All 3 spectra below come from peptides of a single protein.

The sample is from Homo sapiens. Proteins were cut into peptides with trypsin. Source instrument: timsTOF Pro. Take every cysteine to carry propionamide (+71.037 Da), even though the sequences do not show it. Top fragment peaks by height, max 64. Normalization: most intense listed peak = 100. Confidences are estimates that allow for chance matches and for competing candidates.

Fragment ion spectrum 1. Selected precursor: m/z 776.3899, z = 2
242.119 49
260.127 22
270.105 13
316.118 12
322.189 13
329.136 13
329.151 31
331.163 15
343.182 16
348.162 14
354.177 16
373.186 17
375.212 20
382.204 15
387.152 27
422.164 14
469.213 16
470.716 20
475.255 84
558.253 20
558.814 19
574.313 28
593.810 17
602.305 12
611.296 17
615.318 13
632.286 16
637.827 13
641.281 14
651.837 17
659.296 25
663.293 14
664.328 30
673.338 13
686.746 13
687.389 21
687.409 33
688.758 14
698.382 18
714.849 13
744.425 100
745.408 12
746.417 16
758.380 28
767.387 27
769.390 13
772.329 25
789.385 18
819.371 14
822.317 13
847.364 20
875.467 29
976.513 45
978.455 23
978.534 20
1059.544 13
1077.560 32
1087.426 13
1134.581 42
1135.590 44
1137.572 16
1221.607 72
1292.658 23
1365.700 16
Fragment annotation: y4 475.255, y5 574.313, y6 687.409, y7 744.425, y8 875.467, y9 976.513, y10 1077.560, y11 1134.581, y12 1221.607, y13 1292.658, b3 260.127, b4 331.163, b11 978.455, y10-H2O 1059.544, y12-H2O²⁺ 602.305, y13-H2O²⁺ 637.827, y14-H2O²⁺ 673.338, b7-H2O 558.253, b8-H2O 659.296, b10-H2O 847.364, precursor-H2O²⁺ 767.387, y11+i 1135.590
Sequence: STAASGTTMGLVEQAK
Reliability: 99%

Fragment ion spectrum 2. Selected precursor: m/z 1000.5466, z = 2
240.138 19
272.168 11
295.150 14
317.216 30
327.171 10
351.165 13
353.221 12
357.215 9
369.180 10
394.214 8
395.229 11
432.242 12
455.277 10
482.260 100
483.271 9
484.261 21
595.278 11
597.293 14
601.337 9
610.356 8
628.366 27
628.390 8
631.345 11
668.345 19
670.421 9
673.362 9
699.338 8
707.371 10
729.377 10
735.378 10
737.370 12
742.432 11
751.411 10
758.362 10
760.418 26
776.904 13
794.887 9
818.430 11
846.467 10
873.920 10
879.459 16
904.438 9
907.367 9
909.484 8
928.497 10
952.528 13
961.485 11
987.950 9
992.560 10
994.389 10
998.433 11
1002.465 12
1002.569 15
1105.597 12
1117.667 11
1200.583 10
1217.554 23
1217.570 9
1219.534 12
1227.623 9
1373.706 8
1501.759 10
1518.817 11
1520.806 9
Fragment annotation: y3 317.216, y4 432.242, y6 628.366, y8 879.459, y9 992.560, y14 1518.817, b3 240.138, b4 353.221, b5 482.260, b7 707.371, b9 909.484, b14²⁺ 735.378, y6-H2O 610.356, y14-NH3²⁺ 751.411
Sequence: PAALEPQTTVIHNPVDGIK
Reliability: 99%

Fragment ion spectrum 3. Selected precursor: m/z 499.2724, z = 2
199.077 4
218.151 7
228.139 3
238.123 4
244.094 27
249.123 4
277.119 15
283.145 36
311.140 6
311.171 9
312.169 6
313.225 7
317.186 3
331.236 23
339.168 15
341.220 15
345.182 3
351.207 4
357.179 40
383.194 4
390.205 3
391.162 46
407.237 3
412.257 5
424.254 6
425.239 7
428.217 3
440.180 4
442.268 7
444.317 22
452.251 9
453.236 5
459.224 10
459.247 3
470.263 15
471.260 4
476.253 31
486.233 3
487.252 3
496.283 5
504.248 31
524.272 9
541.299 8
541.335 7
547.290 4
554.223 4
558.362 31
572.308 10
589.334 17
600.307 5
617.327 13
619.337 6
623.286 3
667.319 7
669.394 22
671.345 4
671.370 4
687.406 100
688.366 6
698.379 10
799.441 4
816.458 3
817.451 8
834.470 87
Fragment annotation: y2 218.151, y3 331.236, y4 444.317, y5 558.362, y6 687.406, y7 834.470, b2 311.140, b3 440.180, b4 554.223, b5 667.319, y3-H2O 313.225, y5-NH3 541.335, y6-H2O 669.394, y7-H2O 816.458, y7-NH3 817.451, a2 283.145, int. EN 244.094, int. FE-CO 249.123, int. FE 277.119, int. ENL-H2O 339.168, int. NLL 341.220, int. ENL 357.179, int. FEN 391.162, int. NLLA 412.257, int. ENLL 470.263, int. FENL 504.248
Sequence: YFENLLAK
Reliability: 99%

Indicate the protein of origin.
Calcium/calmodulin-dependent protein kinase type II subunit beta (CAMK2B, Q13554).

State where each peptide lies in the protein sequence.
STAASGTTMGLVEQAK (327-342), PAALEPQTTVIHNPVDGIK (374-392), YFENLLAK (586-593).

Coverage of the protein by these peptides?
Coverage = 43/666 residues = 6%.